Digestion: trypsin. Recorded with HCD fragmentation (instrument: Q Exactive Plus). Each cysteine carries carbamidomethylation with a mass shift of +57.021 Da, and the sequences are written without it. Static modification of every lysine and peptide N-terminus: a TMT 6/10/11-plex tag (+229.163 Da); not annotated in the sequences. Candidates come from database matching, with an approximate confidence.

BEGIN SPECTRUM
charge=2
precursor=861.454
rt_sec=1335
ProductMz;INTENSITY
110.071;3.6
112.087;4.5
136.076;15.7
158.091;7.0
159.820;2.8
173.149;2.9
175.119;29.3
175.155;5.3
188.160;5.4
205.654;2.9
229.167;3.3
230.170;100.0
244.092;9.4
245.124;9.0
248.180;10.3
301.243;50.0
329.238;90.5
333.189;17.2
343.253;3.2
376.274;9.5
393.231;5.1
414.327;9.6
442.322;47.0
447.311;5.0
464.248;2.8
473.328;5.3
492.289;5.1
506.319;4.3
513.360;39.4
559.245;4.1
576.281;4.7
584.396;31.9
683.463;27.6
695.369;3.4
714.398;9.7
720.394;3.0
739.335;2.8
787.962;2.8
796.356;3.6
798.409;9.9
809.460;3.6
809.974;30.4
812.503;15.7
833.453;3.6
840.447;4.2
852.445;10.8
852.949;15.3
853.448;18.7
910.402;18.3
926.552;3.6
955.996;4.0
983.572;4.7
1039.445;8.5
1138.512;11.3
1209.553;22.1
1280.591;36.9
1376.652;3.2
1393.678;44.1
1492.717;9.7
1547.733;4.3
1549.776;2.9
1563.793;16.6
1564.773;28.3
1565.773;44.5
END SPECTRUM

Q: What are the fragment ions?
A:
- 175.12: y1 +R
- 333.19: y3 +AS
- 739.34: y6 +YNE
- 796.36: y7 +G
- 910.40: y8 +N
- 1039.45: y9 +E
- 1138.51: y10 +V
- 1209.55: y11 +A
- 1280.59: y12 +A
- 1393.68: y13 +I
- 329.24: b1 +V
- 442.32: b2 +I
- 513.36: b3 +A
- 584.40: b4 +A
- 683.46: b5 +V
- 812.50: b6 +E
- 926.55: b7 +N
- 983.57: b8 +G
- 158.09: y1-NH3
- 245.12: y2-NH3
- 559.25: y5-NH3
- 1376.65: y13-NH3
- 301.24: a1
- 414.33: a2
- 852.45: precursor-H2O(2+)
- 852.95: precursor-NH3(2+)
- 244.09: internal EN
- 112.09: R-NH3 immonium
- 136.08: Y immonium
- 230.17: tag ion
- 853.45: precursor-NH3(2+) isotope

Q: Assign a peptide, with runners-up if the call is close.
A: VIAAVENGYNEASR - 0.99